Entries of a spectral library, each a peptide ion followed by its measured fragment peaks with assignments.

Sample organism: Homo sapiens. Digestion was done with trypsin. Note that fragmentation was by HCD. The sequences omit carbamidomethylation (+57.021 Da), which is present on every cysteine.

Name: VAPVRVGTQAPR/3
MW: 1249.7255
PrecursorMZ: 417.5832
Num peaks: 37
101.071 1 Imm-Q
143.118 24 a2
169.133 4 int PV-CO
171.112 13 b2
175.119 3 y1
197.128 1 int PV
255.144 4 y2-NH3
272.171 4 y2
291.689 1
305.686 1
343.208 4 y3
349.201 1
353.228 1 int PVR
354.876 4
355.205 5
355.718 1
360.710 1
360.879 33 y10^3
369.715 2
442.755 8 y8^2
471.266 3 y4
483.284 1 y9-H2O^2
483.777 3 y9-NH3^2
492.289 19 y9^2
497.281 2
509.318 1 int PVRVG
531.811 2 y10-H2O^2
532.304 5 y10-NH3^2
540.816 100 y10^2
563.259 2
576.334 17 y11^2
629.335 2 y6
728.403 2 y7
738.425 1
781.466 1
809.461 2
867.476 1 y8-NH3
Estimated confidence: 0.99

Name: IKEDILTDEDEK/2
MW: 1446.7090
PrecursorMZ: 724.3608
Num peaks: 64
110.072 5
120.081 10
129.102 100 y1-H2O
130.087 10 y1-NH3
136.076 5
147.113 23 y1
159.092 5
174.066 13
175.119 13
228.134 11
233.129 27
240.135 5
242.185 15 b2
258.145 20 y2-H2O
261.124 36
269.091 14
276.155 14 y2
286.083 5
303.108 13
316.128 8
329.191 15
333.192 67
341.218 9
357.178 28
371.229 11 b3
390.166 60
391.169 88
444.220 17
445.227 30
462.233 10
463.234 20
486.251 12 b4
520.223 13 y4
549.252 25
559.282 12
576.246 9
577.244 38
595.255 10 y10-NH3^2
599.335 13 b5
614.306 6
626.299 19
631.335 10
635.254 10 y5
655.304 5
667.821 32 y11^2
705.348 16
727.374 52
729.368 6
736.301 17 y6
849.382 32 y7
877.400 31
914.494 42
916.481 10
962.468 17 y8
976.470 26
1029.517 15
1030.511 15
1077.491 24 y9
1143.562 9
1144.554 11
1172.565 10 b10
1188.508 12
1206.535 62 y10
1218.568 8
Estimated confidence: 0.99

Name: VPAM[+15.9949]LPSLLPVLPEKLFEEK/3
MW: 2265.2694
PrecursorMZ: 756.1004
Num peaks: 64
159.091 3
169.097 3 int PA
169.133 26 a2
183.149 4 int LP-CO
197.128 27 b2
211.144 3 int LP
226.343 3
227.102 4 int PE
239.175 3
246.156 3
258.144 4 y2-H2O
261.156 3
276.155 10 y2
284.197 20
298.176 9 int LPS
310.211 5 int LPV
316.132 12 int PAM[+15.9949]
369.285 4
383.266 3
404.224 3
411.260 10 int LPSL
415.201 4 b4
429.216 14 int PAM[+15.9949]L
467.131 3
468.762 3
469.771 5
500.287 5 a5
510.273 24 y8^2
518.297 10 int EKLF
528.284 11 b5
552.269 3 y4
557.802 11
561.858 3
566.812 3 y9^2
567.313 3 y9^2 iso1
593.324 3
655.769 3
664.877 31 y11^2
694.356 3 b7-H2O
706.868 22
712.366 5 b7
723.072 19 y19^3
725.885 4
726.384 4
744.388 10 int PEKLFE
793.444 13 y6
801.319 3
807.440 3 b8-H2O
825.453 44 b8
839.466 13
869.394 5
869.999 20 y15^2
873.428 8
922.481 5 y7
926.542 5 y16^2
938.536 48 b9
1019.538 100 y8
1035.582 4 b10
1103.601 4
1114.597 35
1132.621 15 y9
1134.651 11 b11
1231.692 5 y10
1328.742 50 y11
Estimated confidence: 0.95